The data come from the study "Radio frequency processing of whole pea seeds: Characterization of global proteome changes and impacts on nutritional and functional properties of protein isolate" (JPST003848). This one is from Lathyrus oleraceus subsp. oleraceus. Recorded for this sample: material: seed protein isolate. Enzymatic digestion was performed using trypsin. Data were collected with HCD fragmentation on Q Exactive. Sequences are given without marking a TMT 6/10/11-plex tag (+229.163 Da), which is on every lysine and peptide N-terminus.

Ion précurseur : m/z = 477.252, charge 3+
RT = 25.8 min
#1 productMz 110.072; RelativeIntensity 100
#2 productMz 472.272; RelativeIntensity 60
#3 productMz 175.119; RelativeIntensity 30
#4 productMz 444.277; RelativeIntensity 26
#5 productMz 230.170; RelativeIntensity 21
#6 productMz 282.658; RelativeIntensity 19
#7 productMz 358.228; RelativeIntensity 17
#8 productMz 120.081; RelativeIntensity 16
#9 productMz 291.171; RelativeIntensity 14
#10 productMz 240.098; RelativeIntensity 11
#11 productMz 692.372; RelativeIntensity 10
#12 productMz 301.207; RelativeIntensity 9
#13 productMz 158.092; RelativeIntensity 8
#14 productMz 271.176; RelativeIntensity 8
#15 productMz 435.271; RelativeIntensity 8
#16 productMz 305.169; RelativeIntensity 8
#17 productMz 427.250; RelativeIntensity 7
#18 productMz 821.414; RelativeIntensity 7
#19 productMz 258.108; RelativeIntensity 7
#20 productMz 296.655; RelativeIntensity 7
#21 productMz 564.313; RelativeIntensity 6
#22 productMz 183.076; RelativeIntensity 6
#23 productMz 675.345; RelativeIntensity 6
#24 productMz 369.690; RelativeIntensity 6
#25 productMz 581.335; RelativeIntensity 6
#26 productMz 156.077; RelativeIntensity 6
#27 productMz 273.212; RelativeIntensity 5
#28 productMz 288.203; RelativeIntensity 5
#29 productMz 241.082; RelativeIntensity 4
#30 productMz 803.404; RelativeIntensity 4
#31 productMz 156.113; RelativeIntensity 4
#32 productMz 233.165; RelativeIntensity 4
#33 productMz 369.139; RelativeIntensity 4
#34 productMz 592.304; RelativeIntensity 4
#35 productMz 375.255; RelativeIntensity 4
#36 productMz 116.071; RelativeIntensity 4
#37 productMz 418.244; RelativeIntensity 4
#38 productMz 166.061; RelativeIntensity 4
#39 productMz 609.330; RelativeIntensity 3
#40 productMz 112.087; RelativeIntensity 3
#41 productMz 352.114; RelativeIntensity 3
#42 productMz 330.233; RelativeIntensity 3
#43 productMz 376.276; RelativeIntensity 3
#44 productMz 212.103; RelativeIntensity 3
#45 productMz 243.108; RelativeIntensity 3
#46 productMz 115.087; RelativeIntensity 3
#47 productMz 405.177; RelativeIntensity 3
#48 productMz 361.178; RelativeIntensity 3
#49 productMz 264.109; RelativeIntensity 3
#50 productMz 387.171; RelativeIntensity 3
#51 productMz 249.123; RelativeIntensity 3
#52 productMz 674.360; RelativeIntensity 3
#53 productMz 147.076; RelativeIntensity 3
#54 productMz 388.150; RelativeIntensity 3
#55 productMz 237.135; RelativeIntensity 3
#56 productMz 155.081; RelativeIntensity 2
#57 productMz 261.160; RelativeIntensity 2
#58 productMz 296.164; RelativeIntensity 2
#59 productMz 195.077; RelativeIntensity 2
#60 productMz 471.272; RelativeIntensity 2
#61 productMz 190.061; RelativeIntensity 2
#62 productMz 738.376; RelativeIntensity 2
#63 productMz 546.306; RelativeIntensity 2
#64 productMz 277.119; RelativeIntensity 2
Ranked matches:
1) AGNHEQEFLR (0.99)
Elemental formula: C59[13C]4H97N18[15N]O19
Calculated mass: 1428.7313 Da
Backbone bonds with an ion: 9 of 9
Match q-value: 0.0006
Termini: one end was not made by the enzyme
Order not shown by the fragments: none
Assigned peaks: {"110.07": "Imm-H", "112.09": "Imm-R-NH3", "120.08": "Imm-F", "158.09": "y1-NH3", "175.12": "y1", "230.17": "cleaved tag", "233.17": "internal FL-CO", "240.10": "internal EQ-H2O", "249.12": "internal EF-CO", "258.11": "internal EQ", "261.16": "internal FL", "271.18": "y2-NH3", "273.21": "a1", "277.12": "internal EF", "282.66": "y4++", "288.20": "y2", "296.16": "b4-H2O++", "296.66": "b4-NH3++", "301.21": "b1", "305.17": "b4++", "330.23": "a2", "358.23": "b2", "361.18": "b5-NH3++", "369.69": "b5++", "405.18": "internal QEF", "418.24": "y3-NH3", "435.27": "y3", "444.28": "a3", "472.27": "b3", "546.31": "y4-H2O", "564.31": "y4", "581.34": "a4", "592.30": "b4-NH3", "609.33": "b4", "674.36": "y5-H2O", "675.35": "y5-NH3", "692.37": "y5", "738.38": "b5", "803.40": "y6-H2O", "821.41": "y6"}